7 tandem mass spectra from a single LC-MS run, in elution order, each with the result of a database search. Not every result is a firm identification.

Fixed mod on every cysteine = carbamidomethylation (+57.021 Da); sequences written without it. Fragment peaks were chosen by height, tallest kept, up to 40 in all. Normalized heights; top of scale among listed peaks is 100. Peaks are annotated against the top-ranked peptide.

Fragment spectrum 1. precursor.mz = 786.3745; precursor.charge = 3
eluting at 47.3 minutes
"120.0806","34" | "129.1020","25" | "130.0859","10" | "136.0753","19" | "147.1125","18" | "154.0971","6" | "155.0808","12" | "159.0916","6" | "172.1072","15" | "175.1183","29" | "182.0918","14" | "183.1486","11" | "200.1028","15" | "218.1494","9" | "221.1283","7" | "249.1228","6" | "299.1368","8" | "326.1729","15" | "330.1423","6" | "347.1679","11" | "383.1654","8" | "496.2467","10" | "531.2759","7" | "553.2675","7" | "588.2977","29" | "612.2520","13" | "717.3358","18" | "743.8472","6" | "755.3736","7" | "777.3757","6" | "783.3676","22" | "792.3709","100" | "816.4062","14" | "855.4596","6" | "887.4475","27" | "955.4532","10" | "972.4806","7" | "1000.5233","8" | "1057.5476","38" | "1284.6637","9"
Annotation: y(1) +R = 175.1183; y(9) = 972.4806; y(15)++ = 743.8472; y(16)++ +P = 792.3709; b(2) +QA = 200.1028; b(3) +F = 347.1679; y(9)-NH3 = 955.4532; y(16)-H2O++ = 783.3676; b(2)-H2O = 182.0918; b(3)-NH3 = 330.1423; b(7)-H2O = 755.3736; a(2) = 172.1072; internal FT-CO = 221.1283; internal FT = 249.1228; F immonium = 120.0806
Rank 1: QAFTPIDPPSGSADVSPAGDRDR via the M+1 peak (90%)
Calculated mass: 2355.1091 Da | Protein: Hamartin (Tsc1, Q9EP53) | Residues the ladder does not order: Q1-A2, T4-D7, P9-D14, V15-D22

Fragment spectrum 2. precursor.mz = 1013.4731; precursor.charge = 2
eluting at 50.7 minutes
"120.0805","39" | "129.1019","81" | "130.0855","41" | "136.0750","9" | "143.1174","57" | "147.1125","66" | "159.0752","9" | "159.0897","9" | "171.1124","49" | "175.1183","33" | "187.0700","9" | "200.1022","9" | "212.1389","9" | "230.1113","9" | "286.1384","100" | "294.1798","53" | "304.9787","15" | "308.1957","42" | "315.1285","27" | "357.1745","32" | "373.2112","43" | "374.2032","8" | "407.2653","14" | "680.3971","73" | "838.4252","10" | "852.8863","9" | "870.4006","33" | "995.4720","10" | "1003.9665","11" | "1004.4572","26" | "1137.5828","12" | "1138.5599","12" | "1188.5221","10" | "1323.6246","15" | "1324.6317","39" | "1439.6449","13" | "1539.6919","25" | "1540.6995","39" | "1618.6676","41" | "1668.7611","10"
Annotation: y(1) +K = 147.1125; y(2) +F = 294.1798; y(3) +L = 407.2653; y(10) = 1137.5828; y(12) +GE = 1323.6246; y(14) +TD = 1539.6919; y(15) +Q[Deamidated] = 1668.7611; y(16)++ +A = 870.4006; b(2) +AV = 171.1124; b(3) +D = 286.1384; b(4) +A = 357.1745; b(12) = 1188.5221; b(16) = 1618.6676; y(1)-H2O = 129.1019; y(1)-NH3 = 130.0855; a(2) = 143.1174; precursor-H2O++ = 1003.9665; precursor-NH3++ = 1004.4572; internal DA-CO = 159.0752; internal DA = 187.0700; F immonium = 120.0805; y(12) isotope = 1324.6317; y(14) isotope = 1540.6995
Rank 1: AVDAQ[Deamidated]TDGEGSRPSMDLFK via the M+1 peak (80%); else AVDAQTDGEGSRPSMDLFK via the M+2 peak (10%)
The extra dalton could be deamidation or an isotope peak.
Protein: G patch domain-containing protein 1 (Gpatch1, Q9DBM1)

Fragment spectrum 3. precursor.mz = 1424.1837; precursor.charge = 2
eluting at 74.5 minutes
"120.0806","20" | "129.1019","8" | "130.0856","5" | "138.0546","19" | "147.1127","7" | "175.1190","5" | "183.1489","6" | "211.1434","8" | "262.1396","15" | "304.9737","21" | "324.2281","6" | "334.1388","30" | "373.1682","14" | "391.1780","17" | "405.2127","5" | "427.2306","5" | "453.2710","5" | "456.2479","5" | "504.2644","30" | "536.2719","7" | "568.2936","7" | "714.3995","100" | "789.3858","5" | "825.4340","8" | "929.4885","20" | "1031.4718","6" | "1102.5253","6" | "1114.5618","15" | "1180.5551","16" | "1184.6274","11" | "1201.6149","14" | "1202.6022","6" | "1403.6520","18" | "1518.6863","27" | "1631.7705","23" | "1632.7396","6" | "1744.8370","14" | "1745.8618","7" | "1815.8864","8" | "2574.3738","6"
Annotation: y(1) +K = 147.1127; y(2) +D = 262.1396; y(3) +E = 391.1780; y(4) +L = 504.2644; y(6) +PL = 714.3995; y(8) +SQ = 929.4885; y(11) +GGA = 1114.5618; y(12) +S = 1201.6149; y(14) +SD = 1403.6520; y(15) +D = 1518.6863; y(16) +L = 1631.7705; y(17) +L = 1744.8370; y(18) +A = 1815.8864; b(3) +FAD = 334.1388; b(8) = 789.3858; b(10) +NQ = 1031.4718; b(11) +A = 1102.5253; y(1)-H2O = 129.1019; y(1)-NH3 = 130.0856; y(3)-H2O = 373.1682; y(7)-NH3 = 825.4340; internal PL-CO = 183.1489; internal PL = 211.1434; internal PLL = 324.2281; internal NQAL = 427.2306; internal PLLE = 453.2710; internal PLLED = 568.2936; F immonium = 120.0806
Rank 1: FADVGLGENQALLDSDSGGASQPLLEDK via the M+1 peak (99%)
Calculated mass: 2845.3618 Da | Protein: Protein WWC2 (Wwc2, Q6NXJ0) | Residues the ladder does not order: F1-D3, V4-E8, N9-Q10, S15-D16, G18-A20, S21-Q22, P23-L24

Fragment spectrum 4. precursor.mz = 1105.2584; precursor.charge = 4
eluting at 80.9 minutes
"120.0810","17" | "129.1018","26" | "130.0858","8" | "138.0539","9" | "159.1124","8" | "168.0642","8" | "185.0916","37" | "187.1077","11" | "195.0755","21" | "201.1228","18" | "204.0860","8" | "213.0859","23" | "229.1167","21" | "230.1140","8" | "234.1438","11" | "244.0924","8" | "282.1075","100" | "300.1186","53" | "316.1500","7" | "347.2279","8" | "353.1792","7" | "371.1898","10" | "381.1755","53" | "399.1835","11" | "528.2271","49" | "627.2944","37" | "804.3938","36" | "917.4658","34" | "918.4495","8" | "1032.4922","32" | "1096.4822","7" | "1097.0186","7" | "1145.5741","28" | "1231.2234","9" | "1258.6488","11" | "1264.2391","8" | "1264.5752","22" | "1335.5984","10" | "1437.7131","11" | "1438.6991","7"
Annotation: y(2) +SK = 234.1438; y(3) +L = 347.2279; y(7) = 804.3938; y(8) +L = 917.4658; y(9) +D = 1032.4922; y(10) +I = 1145.5741; y(11) +L = 1258.6488; y(32)+++ = 1264.2391; b(2) +DP = 213.0859; b(3) +S = 300.1186; b(4) +V = 399.1835; b(5) +E = 528.2271; b(6) +V = 627.2944; y(1)-H2O = 129.1018; y(1)-NH3 = 130.0858; b(2)-H2O = 195.0755; b(3)-H2O = 282.1075; b(4)-H2O = 381.1755; a(2) = 185.0916; a(4) = 371.1898; internal SV-CO = 159.1124; internal SV = 187.1077; internal VT = 201.1228; internal VE = 229.1167; internal TQ = 230.1140; internal QD = 244.0924; internal SVE = 316.1500; F immonium = 120.0810; y(32)+++ isotope = 1264.5752
Rank 1: DPSVEVTQDLIDESEEERFEEMPETSHLIDLPACELSK via the M+1 peak (90%)
Calculated mass: 4416.0149 Da | Protein: Serine/threonine-protein phosphatase 4 regulatory subunit 3B (Ppp4r3b, Q922R5) | Residues the ladder does not order: D1-P2, T7-H27, P32-E35, S37-K38

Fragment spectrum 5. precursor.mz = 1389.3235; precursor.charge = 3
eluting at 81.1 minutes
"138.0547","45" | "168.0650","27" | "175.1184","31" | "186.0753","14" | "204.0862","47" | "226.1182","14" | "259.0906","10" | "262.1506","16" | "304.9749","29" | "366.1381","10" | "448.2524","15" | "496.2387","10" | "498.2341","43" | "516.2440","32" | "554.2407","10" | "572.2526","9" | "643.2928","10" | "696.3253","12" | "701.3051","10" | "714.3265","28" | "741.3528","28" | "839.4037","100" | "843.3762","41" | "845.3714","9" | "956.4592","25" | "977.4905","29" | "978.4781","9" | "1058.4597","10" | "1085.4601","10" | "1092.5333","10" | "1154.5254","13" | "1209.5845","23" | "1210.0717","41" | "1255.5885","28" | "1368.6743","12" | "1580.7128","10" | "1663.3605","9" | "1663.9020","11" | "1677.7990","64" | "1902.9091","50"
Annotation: y(1) +R = 175.1184; y(2) +S = 262.1506; y(4) +SV = 448.2524; y(9) = 977.4905; y(10) +D = 1092.5333; y(11) +Y = 1255.5885; y(12) +L = 1368.6743; y(15) +PPD = 1677.7990; y(15)++ = 839.4037; y(17) +PQ = 1902.9091; y(22)++ = 1209.5845; b(6) = 643.2928; b(7) +A = 714.3265; b(8) +E = 843.3762; b(9) +L = 956.4592; b(5)-H2O = 496.2387; b(7)-H2O = 696.3253; b(11)-H2O = 1154.5254; internal PQ = 226.1182; internal EE = 259.0906; internal PGPYT = 516.2440
Rank 1: EAALEEAELESLDPM[Oxidation]TPGPYTPQPPDLYDNNTSLSVSR via the M+3 peak (90%)
Calculated mass: 4161.9212 Da | Protein: Transcription initiation factor TFIID subunit 1 (Taf1, Q80UV9) | Residues the ladder does not order: E1-E6, E10-T16, P17-T21, P22-Q23, P24-D26, N30-L34, S35-V36

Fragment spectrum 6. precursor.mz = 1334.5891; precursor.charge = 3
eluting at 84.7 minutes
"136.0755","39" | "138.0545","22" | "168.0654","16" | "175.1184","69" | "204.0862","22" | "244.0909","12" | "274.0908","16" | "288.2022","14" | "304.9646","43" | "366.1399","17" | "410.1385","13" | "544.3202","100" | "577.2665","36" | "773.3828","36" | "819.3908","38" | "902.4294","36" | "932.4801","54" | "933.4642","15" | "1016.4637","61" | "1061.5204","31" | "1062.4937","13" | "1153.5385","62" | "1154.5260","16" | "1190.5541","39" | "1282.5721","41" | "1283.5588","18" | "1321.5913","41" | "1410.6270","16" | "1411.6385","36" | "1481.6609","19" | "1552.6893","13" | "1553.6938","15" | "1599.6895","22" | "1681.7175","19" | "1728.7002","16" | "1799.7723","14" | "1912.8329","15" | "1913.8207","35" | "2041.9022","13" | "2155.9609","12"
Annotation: y(1) +R = 175.1184; y(2) +I = 288.2022; y(4) +QQ = 544.3202; y(6) +ND = 773.3828; y(7) +E = 902.4294; y(8) +N = 1016.4637; y(9) +H = 1153.5385; y(9)++ = 577.2665; y(10) +E = 1282.5721; y(11) +Q = 1410.6270; y(12) +A = 1481.6609; y(13) +A = 1552.6893; y(14) +E = 1681.7175; b(7) = 819.3908; b(8) +I = 932.4801; b(9) +E = 1061.5204; b(10) +E = 1190.5541; b(11) +M = 1321.5913; b(13) +YD = 1599.6895; b(15) +EA = 1799.7723; b(16) +I = 1912.8329; b(18) +QD = 2155.9609; b(29)++ = 1728.7002; internal QD = 244.0909; internal MYD = 410.1385; Y immonium = 136.0755; y(11) isotope = 1411.6385; y(13) isotope = 1553.6938; b(16) isotope = 1913.8207
Rank 1: DRAEAYLIEEMYDEAIQDYEAAQEHNENDQQIR via the M+2 peak (99%)
Calculated mass: 3998.7501 Da | Protein: DnaJ homolog subfamily C member 3 (Dnajc3, Q91YW3) | Residues the ladder does not order: D1-L7, Y12-D13, E14-A15, Q17-D18, N28-D29

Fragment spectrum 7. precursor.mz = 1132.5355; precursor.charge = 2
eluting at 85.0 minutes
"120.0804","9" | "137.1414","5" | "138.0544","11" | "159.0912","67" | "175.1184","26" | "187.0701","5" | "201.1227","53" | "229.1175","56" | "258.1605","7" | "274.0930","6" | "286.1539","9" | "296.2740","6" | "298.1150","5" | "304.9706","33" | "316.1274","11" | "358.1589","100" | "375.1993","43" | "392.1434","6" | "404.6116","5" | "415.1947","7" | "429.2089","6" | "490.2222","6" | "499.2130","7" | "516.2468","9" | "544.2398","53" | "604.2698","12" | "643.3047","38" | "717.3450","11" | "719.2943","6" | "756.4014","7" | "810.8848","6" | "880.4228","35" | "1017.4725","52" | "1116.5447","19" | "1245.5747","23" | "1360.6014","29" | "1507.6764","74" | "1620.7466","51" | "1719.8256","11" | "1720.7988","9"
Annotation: y(1) +R = 175.1184; y(3) +AE = 375.1993; y(4) +D = 490.2222; y(5) +N = 604.2698; y(6) +I = 717.3450; y(7) +Y = 880.4228; y(8) +H = 1017.4725; y(9) +V = 1116.5447; y(10) +E = 1245.5747; y(11) +D = 1360.6014; y(12) +F = 1507.6764; y(13) +I = 1620.7466; y(13)++ = 810.8848; y(14) +V = 1719.8256; b(2) +DL = 229.1175; b(3) +E = 358.1589; b(4) +W = 544.2398; b(5) +V = 643.3047; b(6) +I = 756.4014; y(2)-H2O = 286.1539; a(2) = 201.1227; a(4) = 516.2468; internal DA = 187.0701; internal EW-H2O = 298.1150; internal EW = 316.1274; internal FDE = 392.1434; internal EWV = 415.1947; internal LEW = 429.2089; F immonium = 120.0804; W immonium = 159.0912
Rank 1: DLEWVIFDEVHYINDAER via the M+1 peak (99%)
Calculated mass: 2262.0593 Da | Residues the ladder does not order: D1-L2, A16-E17

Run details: The specimen is from Mus musculus. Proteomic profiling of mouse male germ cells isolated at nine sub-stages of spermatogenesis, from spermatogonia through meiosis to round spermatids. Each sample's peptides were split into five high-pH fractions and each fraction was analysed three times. The sample: material: male germ cells; fraction: fraction 1. Proteins were subjected to digestion with trypsin. Fragmentation: HCD; instrument: Q Exactive HF.